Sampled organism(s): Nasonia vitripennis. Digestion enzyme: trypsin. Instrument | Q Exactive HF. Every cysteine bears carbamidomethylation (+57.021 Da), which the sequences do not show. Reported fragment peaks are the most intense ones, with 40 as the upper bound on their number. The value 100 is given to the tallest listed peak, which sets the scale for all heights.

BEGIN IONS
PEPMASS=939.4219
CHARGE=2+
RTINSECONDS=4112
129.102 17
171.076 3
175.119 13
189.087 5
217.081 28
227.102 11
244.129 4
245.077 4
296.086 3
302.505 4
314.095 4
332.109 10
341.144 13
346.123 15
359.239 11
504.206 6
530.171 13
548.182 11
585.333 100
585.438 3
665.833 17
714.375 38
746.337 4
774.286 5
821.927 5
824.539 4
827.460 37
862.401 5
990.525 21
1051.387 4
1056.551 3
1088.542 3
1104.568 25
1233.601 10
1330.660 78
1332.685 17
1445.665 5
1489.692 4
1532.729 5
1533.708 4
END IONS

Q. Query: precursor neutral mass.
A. The calculation (m/z − 1.00728) × 2 returns 1876.829 Da.

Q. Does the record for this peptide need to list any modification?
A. No modifications to list.

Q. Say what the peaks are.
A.
y1	175.119
y3	359.239
y5	585.333
y6	714.375
y7	827.460
y8	990.525
y9	1104.568
y10	1233.601
y11	1330.660
y11 2+	665.833
y13	1532.729
b2	217.081
b3	346.123
b5	548.182
b7	774.286
b9	1051.387
b5-H2O	530.171
a2	189.087
int PE	227.102
int DE	245.077
int DES-H2O	314.095
int DES	332.109
int PEN	341.144
int PENY	504.206
int PENYLE	746.337

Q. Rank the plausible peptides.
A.
1. TDESDPENYLEPEALR: firm

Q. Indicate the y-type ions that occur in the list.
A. y1, y3, y5, y6, y7, y8, y9, y10, y11 and y13.

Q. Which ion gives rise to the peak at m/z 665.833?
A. mz=665.833; ion=y11 2+; description=the last 11 residues (PENYLEPEALR), charge 2+

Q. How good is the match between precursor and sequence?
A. Error -1.8 ppm vs. calculated m/z 939.4236.

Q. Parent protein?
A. Enolase (A0A7M7H5E7), residues 267 to 282.